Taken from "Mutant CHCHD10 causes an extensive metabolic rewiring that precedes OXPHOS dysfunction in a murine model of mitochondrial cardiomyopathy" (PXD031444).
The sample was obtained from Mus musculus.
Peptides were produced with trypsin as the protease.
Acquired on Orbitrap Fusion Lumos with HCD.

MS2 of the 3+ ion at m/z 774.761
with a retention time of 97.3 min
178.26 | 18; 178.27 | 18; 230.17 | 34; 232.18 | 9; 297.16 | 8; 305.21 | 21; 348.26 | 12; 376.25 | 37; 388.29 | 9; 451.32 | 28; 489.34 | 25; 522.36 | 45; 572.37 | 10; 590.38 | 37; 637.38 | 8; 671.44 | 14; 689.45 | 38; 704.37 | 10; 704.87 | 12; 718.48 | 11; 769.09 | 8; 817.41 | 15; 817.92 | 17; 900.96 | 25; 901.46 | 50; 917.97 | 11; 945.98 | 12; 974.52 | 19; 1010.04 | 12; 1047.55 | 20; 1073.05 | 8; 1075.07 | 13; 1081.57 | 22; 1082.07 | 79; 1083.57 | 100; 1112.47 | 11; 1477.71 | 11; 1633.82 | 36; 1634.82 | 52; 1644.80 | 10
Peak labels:
| m/z | ion |
|---|---|
| 451.32 | y1 +K(tmtpro) |
| 522.36 | y2 +A |
| 704.37 | y9++ |
| 1633.82 | y11 +PE |
| 817.41 | y11++ |
| 376.25 | b1 +(tmtpro)-A |
| 489.34 | b2 +L |
| 590.38 | b3 +T |
| 689.45 | b4 +V |
| 572.37 | b3-H2O |
| 671.44 | b4-H2O |
| 348.26 | a1 |
| 769.09 | prec-NH3+++ |
| 305.21 | cleaved tag |
| 704.87 | y9++ iso1 |
| 817.92 | y11++ iso1 |
| 1634.82 | y11 iso1 |
Best hit: (tmtpro)-ALTVPELTQQMFDAK(tmtpro) and a sodium ion in place of a proton (+21.982 Da), position not fixed by the fragments
Confidence in the match: good